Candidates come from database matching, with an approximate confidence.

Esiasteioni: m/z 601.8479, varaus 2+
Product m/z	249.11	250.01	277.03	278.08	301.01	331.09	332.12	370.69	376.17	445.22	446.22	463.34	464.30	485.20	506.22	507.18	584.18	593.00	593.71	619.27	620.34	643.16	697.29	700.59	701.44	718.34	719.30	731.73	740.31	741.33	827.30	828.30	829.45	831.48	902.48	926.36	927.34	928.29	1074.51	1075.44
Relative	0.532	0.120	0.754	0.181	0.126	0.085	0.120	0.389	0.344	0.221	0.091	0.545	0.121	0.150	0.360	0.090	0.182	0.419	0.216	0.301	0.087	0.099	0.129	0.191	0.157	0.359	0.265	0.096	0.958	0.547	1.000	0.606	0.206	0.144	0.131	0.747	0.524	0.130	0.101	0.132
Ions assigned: 506.22 -> y4 | 619.27 -> y5 | 718.34 -> y6 | 831.48 -> y7 | 902.48 -> y8 | 1074.51 -> y10 | 301.01 -> b3 | 485.20 -> b5 | 584.18 -> b6 | 697.29 -> b7 | 593.00 -> precursor-H2O++ | 507.18 -> y4 M+1 | 620.34 -> y5 M+1
Proposed peptides:
  KGDAIVLPFSR, 0.99
Modifications: none
Formula: C55H91N15O15
Theoretical neutral mass: 1201.6819 Da
Intensity explained: 22%
Cleavages seen: 6 of 10
Measured neutral mass: 1201.681 Da

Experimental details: Proteins were subjected to digestion with trypsin. The method of fragmentation was CID. The fragment scans are low resolution (about ±0.5 m/z).